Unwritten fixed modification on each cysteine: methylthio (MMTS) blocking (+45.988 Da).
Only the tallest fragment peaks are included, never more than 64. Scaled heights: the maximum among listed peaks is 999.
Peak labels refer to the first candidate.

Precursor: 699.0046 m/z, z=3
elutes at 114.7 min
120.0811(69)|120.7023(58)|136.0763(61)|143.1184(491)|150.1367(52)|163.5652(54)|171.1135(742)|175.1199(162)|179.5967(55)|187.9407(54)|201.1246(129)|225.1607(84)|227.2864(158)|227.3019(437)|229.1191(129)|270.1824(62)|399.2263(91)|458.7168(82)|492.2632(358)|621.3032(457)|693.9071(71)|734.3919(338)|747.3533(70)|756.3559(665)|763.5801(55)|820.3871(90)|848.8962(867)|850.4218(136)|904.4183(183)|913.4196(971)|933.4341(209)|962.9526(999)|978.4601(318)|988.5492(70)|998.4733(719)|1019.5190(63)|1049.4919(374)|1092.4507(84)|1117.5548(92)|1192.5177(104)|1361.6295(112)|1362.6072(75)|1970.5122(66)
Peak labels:
175.1199 → y1 +R
492.2632 → y4 +SMV
621.3032 → y5 +E
734.3919 → y6 +I
978.4601 → y8 +ED
1049.4919 → y9 +A
756.3559 → y13++
820.3871 → y14++ +Q
848.8962 → y15++ +G
913.4196 → y16++ +E
962.9526 → y17++ +V
998.4733 → y18++ +A
171.1135 → b2 +VA
270.1824 → b3 +V
399.2263 → b4 +E
933.4341 → b9
1117.5548 → b11 +IA
1361.6295 → b13 +ED
747.3533 → y13-H2O++
904.4183 → y16-H2O++
143.1184 → a2
201.1246 → internal-VE-CO
229.1191 → internal-VE
Likeliest peptide: VAVEGQPETIAEDIESMVR plus a sodium ion in place of a proton (+21.982 Da), site not determined, probability 0.90

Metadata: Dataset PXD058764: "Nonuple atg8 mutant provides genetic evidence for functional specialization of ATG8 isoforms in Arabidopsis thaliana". The sample was obtained from Arabidopsis thaliana. Experimental condition: strain: Col-0; material: seedlings, 7-day-old; extract: streptavidin pull-down of biotinylated proteins, on-bead trypsin digest. The digesting enzyme was trypsin. Mass spectrometer: Orbitrap Exploris 480. Fragmentation method: HCD.